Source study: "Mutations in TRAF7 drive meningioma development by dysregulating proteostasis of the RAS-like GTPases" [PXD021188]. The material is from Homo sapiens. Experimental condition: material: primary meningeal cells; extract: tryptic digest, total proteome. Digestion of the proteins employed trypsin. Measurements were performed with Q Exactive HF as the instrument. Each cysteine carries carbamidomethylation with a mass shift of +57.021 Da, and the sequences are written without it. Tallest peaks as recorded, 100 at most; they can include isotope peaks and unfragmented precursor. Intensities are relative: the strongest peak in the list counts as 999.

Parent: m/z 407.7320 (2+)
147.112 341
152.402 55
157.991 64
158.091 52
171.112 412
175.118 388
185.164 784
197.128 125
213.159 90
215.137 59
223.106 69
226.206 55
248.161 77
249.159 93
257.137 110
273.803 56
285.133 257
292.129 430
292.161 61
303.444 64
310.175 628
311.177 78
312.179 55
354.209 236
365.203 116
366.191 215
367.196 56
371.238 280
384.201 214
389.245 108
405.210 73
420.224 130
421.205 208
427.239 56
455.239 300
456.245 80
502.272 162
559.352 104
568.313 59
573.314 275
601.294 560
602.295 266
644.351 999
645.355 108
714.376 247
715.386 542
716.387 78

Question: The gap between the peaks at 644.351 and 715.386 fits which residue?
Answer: The match is alanine (A): gap 71.035, residue mass 71.037.

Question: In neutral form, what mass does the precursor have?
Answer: By the relation M = (m/z − 1.00728) × 2, M is 813.449 Da.

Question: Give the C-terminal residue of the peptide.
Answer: Arginine, written R.

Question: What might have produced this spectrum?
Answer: VAAAMPVR (confidence 99%)

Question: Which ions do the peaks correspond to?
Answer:
- 158.091: y(1)-NH3
- 171.112: b(2)
- 175.118: y(1)
- 354.209: y(3)-NH3
- 371.238: y(3)
- 502.272: y(4)
- 573.314: y(5)
- 644.351: y(6)
- 645.355: y(6) M+1
- 715.386: y(7)
- 716.387: y(7) M+1

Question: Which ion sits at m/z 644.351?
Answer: The peak at m/z 644.351 belongs to y(6), i.e. the last 6 residues (AAMPVR), charge 1+.

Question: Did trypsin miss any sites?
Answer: No missed sites.

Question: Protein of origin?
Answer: SNW domain-containing protein 1 (SNW1, Q13573), residues 159 to 166.